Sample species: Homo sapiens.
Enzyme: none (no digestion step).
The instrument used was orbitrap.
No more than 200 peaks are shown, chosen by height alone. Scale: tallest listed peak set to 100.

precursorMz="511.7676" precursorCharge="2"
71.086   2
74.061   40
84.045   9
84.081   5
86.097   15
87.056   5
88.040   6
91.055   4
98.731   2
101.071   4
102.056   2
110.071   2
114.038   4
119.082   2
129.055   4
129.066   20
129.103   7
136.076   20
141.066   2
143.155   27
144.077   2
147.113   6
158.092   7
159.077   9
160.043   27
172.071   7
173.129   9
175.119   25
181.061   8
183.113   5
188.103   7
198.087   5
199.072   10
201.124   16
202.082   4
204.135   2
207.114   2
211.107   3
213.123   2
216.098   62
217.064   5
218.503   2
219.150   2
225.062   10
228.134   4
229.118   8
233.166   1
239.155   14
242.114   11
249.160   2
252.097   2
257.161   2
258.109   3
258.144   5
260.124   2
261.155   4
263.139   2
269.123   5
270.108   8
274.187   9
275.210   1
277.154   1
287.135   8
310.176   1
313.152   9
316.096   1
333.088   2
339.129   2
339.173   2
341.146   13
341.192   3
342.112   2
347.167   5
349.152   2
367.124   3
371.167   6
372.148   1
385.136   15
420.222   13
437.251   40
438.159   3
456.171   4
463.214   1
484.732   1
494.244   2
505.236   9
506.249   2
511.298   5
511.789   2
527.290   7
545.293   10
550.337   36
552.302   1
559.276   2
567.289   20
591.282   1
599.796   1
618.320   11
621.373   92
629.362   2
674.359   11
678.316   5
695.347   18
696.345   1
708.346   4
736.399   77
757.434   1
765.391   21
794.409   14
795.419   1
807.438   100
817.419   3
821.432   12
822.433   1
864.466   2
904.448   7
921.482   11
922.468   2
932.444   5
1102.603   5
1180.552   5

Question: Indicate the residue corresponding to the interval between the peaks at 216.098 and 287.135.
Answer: For a gap of 71.037, the match is alanine (A), with residue mass 71.037.

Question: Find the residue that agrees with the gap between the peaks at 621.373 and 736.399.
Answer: The two peaks differ by 115.026; this matches aspartate (D), residue mass 115.027.

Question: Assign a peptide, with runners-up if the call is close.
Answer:
* TNADALYVR	99%

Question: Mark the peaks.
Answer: 175.119 y1 | 274.187 y2 | 437.251 y3 | 550.337 y4 | 621.373 y5 | 736.399 y6 | 807.438 y7 | 921.482 y8 | 216.098 b2 | 287.135 b3 | 158.092 y1-NH3 | 257.161 y2-NH3 | 420.222 y3-NH3 | 904.448 y8-NH3 | 198.087 b2-H2O | 199.072 b2-NH3 | 269.123 b3-H2O | 270.108 b3-NH3 | 385.136 b4-NH3 | 456.171 b5-NH3 | 74.061 a1 | 188.103 a2 | 249.160 internal LY-CO | 258.109 internal ADA | 263.139 internal YV | 277.154 internal LY | 86.097 imm. L/I | 87.056 imm. N | 88.040 imm. D | 136.076 imm. Y